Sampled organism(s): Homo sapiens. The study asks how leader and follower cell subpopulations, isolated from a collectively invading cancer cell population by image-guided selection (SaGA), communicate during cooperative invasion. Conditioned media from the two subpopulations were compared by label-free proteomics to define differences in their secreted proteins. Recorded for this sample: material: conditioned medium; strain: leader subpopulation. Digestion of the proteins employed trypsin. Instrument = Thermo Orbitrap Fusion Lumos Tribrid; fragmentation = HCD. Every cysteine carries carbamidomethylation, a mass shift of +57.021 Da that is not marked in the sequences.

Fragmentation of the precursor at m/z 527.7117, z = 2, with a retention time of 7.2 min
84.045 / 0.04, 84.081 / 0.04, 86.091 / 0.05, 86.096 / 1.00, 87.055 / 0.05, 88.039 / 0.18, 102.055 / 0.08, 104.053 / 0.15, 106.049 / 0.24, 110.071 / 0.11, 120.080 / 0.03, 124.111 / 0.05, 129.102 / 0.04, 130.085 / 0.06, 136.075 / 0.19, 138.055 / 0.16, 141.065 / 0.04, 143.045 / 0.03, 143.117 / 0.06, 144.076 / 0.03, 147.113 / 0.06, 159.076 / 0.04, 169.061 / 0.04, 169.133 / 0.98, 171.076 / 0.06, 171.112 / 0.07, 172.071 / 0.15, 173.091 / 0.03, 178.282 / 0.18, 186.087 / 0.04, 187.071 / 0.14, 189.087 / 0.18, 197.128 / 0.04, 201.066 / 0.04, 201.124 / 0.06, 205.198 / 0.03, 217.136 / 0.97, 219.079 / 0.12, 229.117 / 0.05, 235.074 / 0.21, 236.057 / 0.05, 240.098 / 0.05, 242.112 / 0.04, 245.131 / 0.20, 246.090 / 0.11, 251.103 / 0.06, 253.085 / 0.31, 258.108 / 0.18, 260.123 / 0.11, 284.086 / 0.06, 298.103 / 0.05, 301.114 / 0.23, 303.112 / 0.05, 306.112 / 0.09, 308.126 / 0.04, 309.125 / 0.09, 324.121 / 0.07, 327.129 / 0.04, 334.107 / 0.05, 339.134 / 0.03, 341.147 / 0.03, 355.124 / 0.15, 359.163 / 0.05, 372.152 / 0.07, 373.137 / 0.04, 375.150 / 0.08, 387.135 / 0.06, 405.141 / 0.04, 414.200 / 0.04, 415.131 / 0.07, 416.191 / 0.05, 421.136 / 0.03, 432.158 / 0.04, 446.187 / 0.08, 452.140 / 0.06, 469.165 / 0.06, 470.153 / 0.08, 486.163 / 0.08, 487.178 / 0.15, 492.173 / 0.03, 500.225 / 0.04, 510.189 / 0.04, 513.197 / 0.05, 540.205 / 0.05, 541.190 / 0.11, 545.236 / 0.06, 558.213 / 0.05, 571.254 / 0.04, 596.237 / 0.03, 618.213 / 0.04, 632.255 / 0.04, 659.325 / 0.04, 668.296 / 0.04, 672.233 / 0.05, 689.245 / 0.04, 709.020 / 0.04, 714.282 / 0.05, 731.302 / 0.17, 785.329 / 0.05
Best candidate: IMNGEADAM(+15.99)S (prob. 99%)
Mods: oxidation on M9 | Monoisotopic mass: 1053.4107 Da | Precursor error: -1.8 ppm | Explained intensity: 50% | Bond coverage: 6 of 9 | Protein match: Serotransferrin (TF, P02787) | Location: 400-409 | Protein's organism: Homo sapiens | Observed mass: 1053.409 Da | Cleavage: one end was not made by the enzyme | Order not fixed by the main ion series: I1-M2, N3-G4, A6-D7
Peak identities: {"84.05": "E-18 immonium", "86.10": "L/I immonium", "87.06": "N immonium", "88.04": "y1-18", "102.06": "E immonium", "104.05": "M immonium", "106.05": "y1", "189.09": "y2-64", "217.14": "a2", "235.07": "y2-18", "240.10": "internal GEA-18", "245.13": "b2", "253.09": "y2", "258.11": "internal GEA", "260.12": "y3-64", "301.11": "internal NGE", "303.11": "internal MNG", "306.11": "y3-18", "324.12": "y3", "334.11": "internal DAM(+15.99)", "372.15": "internal NGEA", "373.14": "internal GEAD", "375.15": "y4-64", "405.14": "internal ADAM(+15.99)", "416.19": "b4", "421.14": "y4-18", "446.19": "y5-64", "492.17": "y5-18", "510.19": "y5", "545.24": "b5", "632.26": "y7-64", "731.30": "b7"}